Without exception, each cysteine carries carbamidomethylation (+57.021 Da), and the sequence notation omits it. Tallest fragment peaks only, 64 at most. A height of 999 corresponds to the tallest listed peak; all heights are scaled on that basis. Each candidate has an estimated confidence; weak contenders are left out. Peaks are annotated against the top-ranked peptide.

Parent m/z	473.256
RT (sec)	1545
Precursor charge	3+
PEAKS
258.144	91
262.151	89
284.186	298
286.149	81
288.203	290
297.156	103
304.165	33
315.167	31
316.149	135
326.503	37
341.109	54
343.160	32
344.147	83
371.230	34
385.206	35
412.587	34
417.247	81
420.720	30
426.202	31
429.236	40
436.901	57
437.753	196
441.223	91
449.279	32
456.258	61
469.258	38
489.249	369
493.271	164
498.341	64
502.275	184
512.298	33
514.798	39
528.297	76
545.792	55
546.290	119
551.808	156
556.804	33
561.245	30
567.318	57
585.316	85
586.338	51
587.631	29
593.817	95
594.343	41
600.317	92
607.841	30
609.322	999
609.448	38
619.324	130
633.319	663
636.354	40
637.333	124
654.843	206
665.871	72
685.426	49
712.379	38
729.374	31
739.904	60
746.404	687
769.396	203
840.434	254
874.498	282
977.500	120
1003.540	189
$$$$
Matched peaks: internal-EK = 258.14, y2 = 288.20, b3 = 316.15, internal-DVE = 344.15, internal-EKL = 371.23, y3 = 417.25, y7-17(2+) = 429.24, y7(2+) = 437.75, y8-18(2+) = 493.27, y8(2+) = 502.28, y4 = 546.29, y9(2+) = 551.81, y10-18(2+) = 600.32, y10(2+) = 609.32, y5 = 633.32, y6-17 = 729.37, y6 = 746.40, y7 = 874.50, y8 = 1003.54
Interpretation: SLDVEKLSEELR (99%)
Elemental formula: C60H104N16O23 | Backbone bonds with an ion: 9 of 11 | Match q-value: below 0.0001 | Protein: DNA-directed RNA polymerase subunit beta' (rpoC, Q1D7U2) | Species: Myxococcus xanthus | Order taken from the database: S1-L2, L11-R12

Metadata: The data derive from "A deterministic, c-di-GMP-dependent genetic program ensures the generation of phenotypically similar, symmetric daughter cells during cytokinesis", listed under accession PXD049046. The sample was taken from Myxococcus xanthus. Recorded for this sample: material: cells; treatment: biotin 100 µM and cephalexin 35 µg/ml; time: 4 h; medium: 1% CTT liquid medium; extract: streptavidin enrichment of biotinylated proteins, on-bead tryptic digest. The digesting enzyme was trypsin. Instrument used: Orbitrap Exploris 480. Fragmentation used: HCD.